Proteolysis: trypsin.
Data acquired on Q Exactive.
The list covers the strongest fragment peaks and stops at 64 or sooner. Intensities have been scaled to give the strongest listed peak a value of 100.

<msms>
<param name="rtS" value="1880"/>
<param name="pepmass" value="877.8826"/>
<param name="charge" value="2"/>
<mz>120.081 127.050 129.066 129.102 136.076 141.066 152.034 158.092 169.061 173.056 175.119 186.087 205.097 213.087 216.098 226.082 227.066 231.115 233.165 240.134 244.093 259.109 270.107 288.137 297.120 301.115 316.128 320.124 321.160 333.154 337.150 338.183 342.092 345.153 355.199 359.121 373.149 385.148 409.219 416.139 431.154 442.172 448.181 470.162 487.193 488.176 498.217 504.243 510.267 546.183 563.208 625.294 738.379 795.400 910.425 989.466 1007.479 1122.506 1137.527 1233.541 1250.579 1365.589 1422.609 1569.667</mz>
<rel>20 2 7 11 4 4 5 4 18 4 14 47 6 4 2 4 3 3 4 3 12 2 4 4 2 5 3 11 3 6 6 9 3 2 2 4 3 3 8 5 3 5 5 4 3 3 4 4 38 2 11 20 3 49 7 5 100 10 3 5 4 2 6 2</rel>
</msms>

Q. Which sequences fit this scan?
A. GQFGDQDPDGIDTAYR (confidence 0.99)

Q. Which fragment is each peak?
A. 120.08: imm(F) | 136.08: imm(Y) | 158.09: a2 | 169.06: b2-17 | 173.06: int(GD) | 175.12: y1 | 186.09: b2 | 205.10: int(FG) | 213.09: int(DP) | 216.10: int(DQ-28) | 244.09: int(DQ) | 270.11: int(PDG) | 301.12: int(GDQ) | 316.13: b3-17 | 320.12: int(FGD) | 333.15: b3 | 338.18: y2 | 359.12: int(DQD) | 373.15: b4-17 | 409.22: y3 | 416.14: int(GDQD) | 448.18: int(QFGD) | 487.19: b5-18 | 488.18: b5-17 | 498.22: int(PDGID) | 504.24: y9^2+ | 510.27: y4 | 625.29: y5 | 738.38: y6 | 795.40: y7 | 910.43: y8 | 989.47: y9-18 | 1007.48: y9 | 1122.51: y10 | 1233.54: y11-17 | 1365.59: y12 | 1422.61: y13